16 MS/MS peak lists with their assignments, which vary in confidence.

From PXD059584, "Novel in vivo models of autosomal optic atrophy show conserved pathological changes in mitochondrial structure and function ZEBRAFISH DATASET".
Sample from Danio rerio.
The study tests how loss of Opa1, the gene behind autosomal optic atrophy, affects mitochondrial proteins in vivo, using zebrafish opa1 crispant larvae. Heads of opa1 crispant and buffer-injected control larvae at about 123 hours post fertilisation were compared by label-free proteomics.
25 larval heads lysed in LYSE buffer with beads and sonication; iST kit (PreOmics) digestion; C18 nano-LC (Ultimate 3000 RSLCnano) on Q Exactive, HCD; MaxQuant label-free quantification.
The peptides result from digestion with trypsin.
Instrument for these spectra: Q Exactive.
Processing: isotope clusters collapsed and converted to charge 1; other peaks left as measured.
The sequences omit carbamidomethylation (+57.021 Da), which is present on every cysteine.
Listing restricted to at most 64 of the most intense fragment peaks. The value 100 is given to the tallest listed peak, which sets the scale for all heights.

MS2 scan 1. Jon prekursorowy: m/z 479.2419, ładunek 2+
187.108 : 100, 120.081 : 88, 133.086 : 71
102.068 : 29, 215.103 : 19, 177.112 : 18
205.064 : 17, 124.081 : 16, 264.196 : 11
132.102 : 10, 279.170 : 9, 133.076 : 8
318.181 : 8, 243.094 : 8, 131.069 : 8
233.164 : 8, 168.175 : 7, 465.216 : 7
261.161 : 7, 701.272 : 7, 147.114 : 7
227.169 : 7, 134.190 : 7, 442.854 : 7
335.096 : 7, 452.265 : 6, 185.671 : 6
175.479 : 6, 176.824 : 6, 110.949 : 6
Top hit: no confident match

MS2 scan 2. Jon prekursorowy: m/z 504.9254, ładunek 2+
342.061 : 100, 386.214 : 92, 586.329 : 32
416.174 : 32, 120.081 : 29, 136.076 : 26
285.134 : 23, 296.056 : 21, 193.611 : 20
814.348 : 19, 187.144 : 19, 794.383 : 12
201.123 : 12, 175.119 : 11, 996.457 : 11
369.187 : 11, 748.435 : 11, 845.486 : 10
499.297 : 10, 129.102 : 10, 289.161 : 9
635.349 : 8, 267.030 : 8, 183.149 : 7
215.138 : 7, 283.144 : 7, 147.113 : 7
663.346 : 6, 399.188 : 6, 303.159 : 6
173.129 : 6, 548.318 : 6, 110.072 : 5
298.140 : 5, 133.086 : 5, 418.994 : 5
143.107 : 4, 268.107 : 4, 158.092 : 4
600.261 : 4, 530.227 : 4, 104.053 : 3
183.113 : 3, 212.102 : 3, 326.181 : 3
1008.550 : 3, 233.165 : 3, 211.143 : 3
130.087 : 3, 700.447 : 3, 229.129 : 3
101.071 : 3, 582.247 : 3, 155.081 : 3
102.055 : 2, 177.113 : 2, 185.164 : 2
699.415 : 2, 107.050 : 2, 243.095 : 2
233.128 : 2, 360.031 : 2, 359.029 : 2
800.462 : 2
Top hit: none found

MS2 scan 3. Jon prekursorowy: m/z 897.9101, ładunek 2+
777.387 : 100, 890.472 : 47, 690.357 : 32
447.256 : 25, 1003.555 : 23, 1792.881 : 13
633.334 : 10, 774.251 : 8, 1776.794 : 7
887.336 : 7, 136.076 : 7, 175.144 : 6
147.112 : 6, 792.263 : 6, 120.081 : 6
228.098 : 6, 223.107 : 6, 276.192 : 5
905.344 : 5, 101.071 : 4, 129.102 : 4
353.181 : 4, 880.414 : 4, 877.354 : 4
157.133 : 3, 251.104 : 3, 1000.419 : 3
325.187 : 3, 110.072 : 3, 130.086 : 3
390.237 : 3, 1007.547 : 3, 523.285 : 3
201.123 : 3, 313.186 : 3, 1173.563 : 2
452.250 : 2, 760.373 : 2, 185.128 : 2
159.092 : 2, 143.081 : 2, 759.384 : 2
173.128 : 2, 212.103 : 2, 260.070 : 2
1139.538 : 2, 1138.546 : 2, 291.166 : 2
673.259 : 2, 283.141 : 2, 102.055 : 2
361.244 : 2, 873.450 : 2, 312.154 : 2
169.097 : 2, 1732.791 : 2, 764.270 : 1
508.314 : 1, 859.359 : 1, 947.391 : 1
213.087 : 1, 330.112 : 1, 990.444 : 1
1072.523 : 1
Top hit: unidentified

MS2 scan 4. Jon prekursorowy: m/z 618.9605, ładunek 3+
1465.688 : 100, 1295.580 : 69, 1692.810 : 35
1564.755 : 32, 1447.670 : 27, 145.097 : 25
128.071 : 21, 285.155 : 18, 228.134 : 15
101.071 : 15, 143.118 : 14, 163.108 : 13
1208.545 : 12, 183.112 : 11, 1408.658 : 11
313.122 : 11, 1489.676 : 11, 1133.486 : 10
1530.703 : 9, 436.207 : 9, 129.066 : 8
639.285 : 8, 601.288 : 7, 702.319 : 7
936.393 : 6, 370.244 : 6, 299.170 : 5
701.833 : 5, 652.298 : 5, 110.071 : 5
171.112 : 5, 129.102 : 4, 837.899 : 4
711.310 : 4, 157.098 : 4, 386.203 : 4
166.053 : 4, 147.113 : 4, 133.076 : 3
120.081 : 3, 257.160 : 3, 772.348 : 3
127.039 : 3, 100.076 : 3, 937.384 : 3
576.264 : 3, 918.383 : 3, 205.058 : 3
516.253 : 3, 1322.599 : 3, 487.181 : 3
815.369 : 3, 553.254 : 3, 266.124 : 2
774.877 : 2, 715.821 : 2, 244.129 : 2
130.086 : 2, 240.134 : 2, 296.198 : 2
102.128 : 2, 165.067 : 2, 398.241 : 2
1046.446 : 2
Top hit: not identified

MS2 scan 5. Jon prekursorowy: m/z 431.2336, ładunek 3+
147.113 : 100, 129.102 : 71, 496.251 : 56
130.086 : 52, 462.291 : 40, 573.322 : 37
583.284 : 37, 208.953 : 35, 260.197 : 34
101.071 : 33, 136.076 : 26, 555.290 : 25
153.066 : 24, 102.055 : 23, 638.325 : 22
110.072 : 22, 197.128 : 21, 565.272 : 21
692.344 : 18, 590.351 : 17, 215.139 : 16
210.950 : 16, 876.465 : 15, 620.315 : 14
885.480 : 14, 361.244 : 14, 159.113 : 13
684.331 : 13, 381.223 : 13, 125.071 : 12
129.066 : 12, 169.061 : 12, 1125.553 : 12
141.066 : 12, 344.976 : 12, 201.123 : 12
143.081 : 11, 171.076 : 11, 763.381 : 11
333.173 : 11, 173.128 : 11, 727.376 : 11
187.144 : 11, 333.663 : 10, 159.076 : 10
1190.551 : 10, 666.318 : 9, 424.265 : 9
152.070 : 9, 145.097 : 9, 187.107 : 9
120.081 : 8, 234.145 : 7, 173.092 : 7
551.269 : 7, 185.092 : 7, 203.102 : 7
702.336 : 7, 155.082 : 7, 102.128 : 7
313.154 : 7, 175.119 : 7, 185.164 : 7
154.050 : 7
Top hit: ELRDSTQTTIK
Match confidence: near certain
Alternative assignments: none close
Calculated mass: 1290.6779 Da
Precursor error: +0.8 ppm
Assignments: y1 at 147.11; y2 at 260.20; y3 at 361.24; y4 at 462.29; y5 at 590.35; b6 at 702.34; y1-H2O at 129.10; y1-NH3 at 130.09; y5-NH3 at 573.32; b3-H2O at 381.22; b4-H2O at 496.25; b5-H2O at 583.28; b6-H2O at 684.33; a1 at 102.06; a2 at 215.14; imm Q at 101.07

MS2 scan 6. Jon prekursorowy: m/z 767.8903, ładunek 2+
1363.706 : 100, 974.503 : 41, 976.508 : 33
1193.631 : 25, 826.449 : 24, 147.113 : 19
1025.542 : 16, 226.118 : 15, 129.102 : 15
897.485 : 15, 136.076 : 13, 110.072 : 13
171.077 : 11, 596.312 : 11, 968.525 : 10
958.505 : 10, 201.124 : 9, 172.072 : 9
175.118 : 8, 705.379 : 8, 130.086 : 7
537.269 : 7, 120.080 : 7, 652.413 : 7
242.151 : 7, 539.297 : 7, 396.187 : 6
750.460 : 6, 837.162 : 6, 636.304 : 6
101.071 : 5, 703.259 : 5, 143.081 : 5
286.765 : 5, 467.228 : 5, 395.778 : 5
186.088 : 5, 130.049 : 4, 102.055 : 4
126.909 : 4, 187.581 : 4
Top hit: none found

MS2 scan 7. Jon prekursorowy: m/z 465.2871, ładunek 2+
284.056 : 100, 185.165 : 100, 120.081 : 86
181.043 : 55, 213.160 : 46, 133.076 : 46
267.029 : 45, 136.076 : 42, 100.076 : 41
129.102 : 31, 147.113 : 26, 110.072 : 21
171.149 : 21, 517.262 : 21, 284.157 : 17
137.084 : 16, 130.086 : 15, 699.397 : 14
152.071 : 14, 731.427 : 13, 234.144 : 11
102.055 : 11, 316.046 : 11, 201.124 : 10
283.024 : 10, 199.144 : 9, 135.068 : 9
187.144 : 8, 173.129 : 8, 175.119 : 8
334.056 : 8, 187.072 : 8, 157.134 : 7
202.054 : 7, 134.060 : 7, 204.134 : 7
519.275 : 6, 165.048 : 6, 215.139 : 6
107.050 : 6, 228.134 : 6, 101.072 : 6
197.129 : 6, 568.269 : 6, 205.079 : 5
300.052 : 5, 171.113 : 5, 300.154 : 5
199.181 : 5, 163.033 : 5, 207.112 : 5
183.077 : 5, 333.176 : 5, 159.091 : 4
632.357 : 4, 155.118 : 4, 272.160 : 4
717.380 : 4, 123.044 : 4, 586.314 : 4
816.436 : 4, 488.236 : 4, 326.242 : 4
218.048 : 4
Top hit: VVVLLSDGK
Match confidence: likely
Alternative assignments: none close
Assignments: y1 at 147.11; y2 at 204.13; y5 at 519.28; y6 at 632.36; y7 at 731.43; b2 at 199.14; y1-H2O at 129.10; y1-NH3 at 130.09; a2 at 171.15

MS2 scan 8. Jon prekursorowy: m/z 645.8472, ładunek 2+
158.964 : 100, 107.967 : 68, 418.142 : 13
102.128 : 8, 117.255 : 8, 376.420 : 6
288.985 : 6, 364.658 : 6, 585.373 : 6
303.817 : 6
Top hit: not identified

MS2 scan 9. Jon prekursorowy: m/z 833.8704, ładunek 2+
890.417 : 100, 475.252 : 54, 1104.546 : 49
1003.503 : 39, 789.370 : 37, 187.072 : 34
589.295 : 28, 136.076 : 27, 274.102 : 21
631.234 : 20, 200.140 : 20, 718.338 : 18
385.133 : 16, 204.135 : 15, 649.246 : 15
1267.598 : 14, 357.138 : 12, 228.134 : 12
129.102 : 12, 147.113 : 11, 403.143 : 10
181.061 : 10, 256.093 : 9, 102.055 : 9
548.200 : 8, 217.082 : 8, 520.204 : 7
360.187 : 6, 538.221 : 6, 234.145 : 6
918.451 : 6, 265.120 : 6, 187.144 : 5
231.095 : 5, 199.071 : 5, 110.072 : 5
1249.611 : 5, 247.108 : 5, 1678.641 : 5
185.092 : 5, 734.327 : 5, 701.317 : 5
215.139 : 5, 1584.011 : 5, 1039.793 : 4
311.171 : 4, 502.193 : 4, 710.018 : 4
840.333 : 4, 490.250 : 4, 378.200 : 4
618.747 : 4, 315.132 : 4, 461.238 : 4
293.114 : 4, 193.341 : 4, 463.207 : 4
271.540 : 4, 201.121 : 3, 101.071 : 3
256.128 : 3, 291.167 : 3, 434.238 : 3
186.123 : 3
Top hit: GESQAASTCSVAGEGAGK
Match confidence: likely
Alternative assignments: none close
Assignments: y1 at 147.11; y2 at 204.14; y5 at 461.24; y7 at 589.30; b2 at 187.07; b3 at 274.10; y1-H2O at 129.10; y2-H2O at 186.12; b3-H2O at 256.09; b4-NH3 at 385.13; imm Q at 101.07; imm E at 102.06

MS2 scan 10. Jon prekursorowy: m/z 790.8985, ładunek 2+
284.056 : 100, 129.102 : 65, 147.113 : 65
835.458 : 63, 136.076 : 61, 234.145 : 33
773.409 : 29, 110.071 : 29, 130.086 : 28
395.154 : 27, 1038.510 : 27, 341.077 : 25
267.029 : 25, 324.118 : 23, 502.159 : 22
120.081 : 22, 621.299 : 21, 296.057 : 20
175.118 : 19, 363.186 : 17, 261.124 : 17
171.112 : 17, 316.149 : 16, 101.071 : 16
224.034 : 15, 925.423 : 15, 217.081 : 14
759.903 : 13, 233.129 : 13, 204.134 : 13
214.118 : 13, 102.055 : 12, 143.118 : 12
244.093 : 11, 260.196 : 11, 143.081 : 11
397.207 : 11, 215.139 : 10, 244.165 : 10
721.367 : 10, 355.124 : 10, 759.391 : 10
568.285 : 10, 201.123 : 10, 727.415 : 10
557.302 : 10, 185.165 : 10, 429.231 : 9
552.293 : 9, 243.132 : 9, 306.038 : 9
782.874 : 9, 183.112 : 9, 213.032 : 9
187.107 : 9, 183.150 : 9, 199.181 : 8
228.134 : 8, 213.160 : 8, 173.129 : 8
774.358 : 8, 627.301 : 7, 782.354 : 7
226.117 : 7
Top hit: none found

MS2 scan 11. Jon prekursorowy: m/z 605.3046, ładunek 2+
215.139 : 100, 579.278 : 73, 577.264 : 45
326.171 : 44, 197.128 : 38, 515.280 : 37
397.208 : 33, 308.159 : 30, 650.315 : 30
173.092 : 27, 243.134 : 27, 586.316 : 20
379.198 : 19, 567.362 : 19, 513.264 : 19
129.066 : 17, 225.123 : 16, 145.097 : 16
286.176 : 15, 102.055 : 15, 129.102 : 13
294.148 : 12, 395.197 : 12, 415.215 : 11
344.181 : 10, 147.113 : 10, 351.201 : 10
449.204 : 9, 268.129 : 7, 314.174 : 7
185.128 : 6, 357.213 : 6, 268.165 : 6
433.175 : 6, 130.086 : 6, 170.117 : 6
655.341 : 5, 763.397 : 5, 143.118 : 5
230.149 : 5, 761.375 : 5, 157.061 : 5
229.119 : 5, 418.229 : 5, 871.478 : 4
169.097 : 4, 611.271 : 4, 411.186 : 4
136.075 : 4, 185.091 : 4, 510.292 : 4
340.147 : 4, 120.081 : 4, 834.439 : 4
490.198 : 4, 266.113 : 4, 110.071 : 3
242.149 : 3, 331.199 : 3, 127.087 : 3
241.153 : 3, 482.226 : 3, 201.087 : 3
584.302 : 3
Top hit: TLAEEEDFKK
Match confidence: long shot
Alternative assignments: none close
Assignments: y1 at 147.11; b2 at 215.14; b3 at 286.18; b4 at 415.22; y1-H2O at 129.10; y1-NH3 at 130.09; b2-H2O at 197.13; b3-H2O at 268.17; b4-H2O at 397.21; internal-LAE at 314.17; imm E at 102.06; imm F at 120.08

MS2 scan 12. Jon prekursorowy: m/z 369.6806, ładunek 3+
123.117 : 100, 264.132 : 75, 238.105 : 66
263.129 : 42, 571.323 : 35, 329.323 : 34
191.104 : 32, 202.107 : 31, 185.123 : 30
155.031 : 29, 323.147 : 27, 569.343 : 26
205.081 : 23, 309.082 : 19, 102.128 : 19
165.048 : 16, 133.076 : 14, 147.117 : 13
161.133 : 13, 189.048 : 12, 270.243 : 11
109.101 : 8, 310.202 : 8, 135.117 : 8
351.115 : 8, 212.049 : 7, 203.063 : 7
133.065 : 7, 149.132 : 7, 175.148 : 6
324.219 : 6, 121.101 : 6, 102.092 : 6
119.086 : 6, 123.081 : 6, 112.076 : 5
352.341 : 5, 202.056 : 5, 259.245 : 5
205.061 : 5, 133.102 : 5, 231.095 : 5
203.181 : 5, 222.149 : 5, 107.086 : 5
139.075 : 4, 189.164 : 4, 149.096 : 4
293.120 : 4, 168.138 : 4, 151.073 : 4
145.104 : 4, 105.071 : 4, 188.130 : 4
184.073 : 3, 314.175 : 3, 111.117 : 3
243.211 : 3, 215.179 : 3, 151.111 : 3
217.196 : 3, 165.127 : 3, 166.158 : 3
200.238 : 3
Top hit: not identified

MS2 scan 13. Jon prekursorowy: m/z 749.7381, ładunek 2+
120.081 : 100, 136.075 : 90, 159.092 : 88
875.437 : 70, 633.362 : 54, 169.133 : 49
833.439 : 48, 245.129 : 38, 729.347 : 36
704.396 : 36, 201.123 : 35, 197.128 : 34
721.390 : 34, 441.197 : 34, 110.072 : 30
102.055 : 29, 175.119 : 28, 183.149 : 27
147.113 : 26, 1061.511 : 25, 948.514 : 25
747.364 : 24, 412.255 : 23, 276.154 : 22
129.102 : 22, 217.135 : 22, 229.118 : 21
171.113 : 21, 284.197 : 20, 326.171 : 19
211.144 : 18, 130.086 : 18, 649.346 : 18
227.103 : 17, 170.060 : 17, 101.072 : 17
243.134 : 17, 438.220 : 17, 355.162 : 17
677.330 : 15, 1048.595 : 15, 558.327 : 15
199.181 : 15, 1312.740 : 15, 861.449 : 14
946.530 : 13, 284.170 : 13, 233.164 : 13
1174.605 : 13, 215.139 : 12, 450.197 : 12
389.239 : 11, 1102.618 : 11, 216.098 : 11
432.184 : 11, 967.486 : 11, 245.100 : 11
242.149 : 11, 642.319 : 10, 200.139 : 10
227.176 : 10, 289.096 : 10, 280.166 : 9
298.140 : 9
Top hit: unassigned

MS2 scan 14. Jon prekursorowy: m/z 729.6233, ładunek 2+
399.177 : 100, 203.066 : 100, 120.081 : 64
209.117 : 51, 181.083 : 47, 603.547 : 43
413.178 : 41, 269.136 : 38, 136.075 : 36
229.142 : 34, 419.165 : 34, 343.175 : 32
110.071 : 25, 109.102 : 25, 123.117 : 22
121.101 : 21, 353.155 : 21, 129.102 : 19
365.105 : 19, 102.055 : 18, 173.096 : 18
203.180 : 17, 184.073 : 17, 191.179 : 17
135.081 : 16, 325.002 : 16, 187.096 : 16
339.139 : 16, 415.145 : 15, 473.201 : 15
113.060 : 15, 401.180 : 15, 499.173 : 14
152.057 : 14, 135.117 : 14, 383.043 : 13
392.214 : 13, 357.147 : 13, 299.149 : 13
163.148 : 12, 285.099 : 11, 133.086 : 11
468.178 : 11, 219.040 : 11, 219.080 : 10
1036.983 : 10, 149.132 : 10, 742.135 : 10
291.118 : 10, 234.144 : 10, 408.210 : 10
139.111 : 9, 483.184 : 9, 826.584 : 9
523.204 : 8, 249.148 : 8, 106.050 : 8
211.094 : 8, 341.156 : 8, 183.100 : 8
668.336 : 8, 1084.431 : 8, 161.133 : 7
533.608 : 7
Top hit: no peptide assigned

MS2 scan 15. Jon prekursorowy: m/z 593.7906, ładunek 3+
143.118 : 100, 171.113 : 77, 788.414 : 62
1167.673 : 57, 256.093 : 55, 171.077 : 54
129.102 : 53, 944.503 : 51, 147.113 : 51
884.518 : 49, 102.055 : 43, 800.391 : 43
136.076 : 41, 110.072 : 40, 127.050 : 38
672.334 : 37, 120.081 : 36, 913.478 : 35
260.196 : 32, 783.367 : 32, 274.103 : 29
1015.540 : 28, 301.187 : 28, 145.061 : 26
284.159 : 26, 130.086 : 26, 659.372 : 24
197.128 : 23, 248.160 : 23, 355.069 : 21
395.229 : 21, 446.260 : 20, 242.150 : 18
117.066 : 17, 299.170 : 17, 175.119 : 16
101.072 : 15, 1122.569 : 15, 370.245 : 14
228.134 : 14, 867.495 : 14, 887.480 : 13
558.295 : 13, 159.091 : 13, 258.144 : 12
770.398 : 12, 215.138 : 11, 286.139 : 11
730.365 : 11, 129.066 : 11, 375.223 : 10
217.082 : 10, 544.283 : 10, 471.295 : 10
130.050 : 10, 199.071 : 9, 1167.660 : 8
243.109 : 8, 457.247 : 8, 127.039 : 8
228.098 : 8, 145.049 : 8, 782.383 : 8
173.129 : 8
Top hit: no confident match

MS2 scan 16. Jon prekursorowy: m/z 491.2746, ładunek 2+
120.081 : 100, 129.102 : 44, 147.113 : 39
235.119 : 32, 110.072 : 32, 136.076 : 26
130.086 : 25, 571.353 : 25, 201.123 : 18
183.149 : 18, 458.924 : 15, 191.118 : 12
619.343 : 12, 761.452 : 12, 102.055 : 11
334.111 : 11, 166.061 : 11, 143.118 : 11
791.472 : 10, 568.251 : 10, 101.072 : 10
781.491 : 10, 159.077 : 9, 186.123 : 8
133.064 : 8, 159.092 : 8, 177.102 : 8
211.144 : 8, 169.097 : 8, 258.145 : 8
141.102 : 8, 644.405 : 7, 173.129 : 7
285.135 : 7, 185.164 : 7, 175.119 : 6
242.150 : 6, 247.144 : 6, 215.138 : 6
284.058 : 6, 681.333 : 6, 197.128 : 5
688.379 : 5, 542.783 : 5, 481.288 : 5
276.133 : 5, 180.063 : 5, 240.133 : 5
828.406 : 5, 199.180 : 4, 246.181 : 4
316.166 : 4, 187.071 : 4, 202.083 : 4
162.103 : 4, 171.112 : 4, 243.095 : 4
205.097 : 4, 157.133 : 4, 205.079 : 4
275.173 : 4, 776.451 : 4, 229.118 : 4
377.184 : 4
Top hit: unassigned